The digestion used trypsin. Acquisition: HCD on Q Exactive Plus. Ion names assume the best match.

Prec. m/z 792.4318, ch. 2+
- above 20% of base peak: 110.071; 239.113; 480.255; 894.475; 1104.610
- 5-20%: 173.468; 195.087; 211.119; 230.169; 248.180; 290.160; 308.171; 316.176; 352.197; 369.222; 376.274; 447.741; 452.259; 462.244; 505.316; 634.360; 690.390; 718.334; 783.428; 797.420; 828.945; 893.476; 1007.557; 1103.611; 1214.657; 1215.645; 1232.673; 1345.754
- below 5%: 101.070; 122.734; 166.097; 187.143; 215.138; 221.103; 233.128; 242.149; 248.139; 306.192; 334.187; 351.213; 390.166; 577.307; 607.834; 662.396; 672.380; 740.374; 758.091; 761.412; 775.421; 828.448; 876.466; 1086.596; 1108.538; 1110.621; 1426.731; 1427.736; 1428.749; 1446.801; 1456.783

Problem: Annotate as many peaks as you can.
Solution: y1 +K[+229.1629] (376.27), y2 +E (505.32), y3 +E (634.36), y4 +Y (797.42), y5 +P (894.48), y5(2+) (447.74), y6 +L (1007.56), y7 +P (1104.61), y8 +Q (1232.67), y9 +L (1345.75), y10 +T (1446.80), b2 +HT (239.11), b3 +L (352.20), b4 +Q (480.26), b5 +P (577.31), b6 +L (690.39), y5-18 (876.47), y7-18 (1086.60), y8-18 (1214.66), y8-17 (1215.65), y8-18(2+) (607.83), b2-18 (221.10), b3-18 (334.19), b4-18 (462.24), b6-18 (672.38), a2 (211.12), a4 (452.26), a6 (662.40), precursor-18(2+) (783.43), int TL-28 (187.14), int TL (215.14), int LQ (242.15), int PYE (390.17), immonium Q (101.07), immonium H (110.07), intact tag (230.17)

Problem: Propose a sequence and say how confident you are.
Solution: HTLQPLPYEEK[+229.1629] (prob. 99%)

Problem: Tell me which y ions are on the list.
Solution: y1, y2, y3, y4, y5, y6, y7, y8, y9 and y10.

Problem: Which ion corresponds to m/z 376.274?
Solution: Ion y1 is the peak at m/z 376.274: the last residue (K), charge 1+.

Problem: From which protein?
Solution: Putative 37S ribosomal protein (CTHT_0066870, G0SGM5, Chaetomium thermophilum), residues 35 to 45.

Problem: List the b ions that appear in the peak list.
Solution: b2, b3, b4, b5 and b6.